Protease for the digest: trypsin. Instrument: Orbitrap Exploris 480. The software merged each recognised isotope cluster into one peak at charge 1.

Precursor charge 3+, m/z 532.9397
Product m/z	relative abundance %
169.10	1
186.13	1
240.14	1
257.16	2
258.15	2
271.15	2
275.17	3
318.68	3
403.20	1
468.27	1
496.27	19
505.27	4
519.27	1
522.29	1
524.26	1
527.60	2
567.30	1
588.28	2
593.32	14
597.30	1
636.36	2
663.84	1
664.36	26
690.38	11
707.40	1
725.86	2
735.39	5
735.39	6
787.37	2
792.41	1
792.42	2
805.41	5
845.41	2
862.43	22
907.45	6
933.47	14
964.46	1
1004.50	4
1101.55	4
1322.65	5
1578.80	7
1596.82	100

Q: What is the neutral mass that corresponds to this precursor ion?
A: It is 1595.797 Da, since (m/z − 1.00728) × 3 gives that value.

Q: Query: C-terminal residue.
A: K, lysine.

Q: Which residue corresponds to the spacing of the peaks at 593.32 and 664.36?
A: A residue mass of 71.04, that of alanine (A), matches the observed gap of 71.04.

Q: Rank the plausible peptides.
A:
  GGRPGAPAAGDGKTEQK - 0.99

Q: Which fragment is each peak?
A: {"int(AP)": 169.10, "int(GK)": 186.13, "int(APA)": 240.14, "y2-H2O": 257.16, "y2-NH3": 258.15, "b3": 271.15, "y2": 275.17, "y7++": 403.20, "b6": 496.27, "y4": 505.27, "b7": 593.32, "b14++": 597.30, "a8": 636.36, "y14++": 663.84, "b8": 664.36, "y6": 690.38, "a9": 707.40, "b16++": 725.86, "b9": 735.39, "b10": 792.41, "y7": 805.41, "y8-NH3": 845.41, "y8": 862.43, "b11": 907.45, "y9": 933.47, "b12": 964.46, "y10": 1004.50, "y11": 1101.55, "b15": 1322.65, "precursor": 1596.82}

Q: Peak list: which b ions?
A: b3, b6, b7, b8, b9, b10, b11, b12, b14, b15 and b16.

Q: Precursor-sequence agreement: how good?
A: That is an error of -2.7 ppm, since the calculated m/z is 532.9411.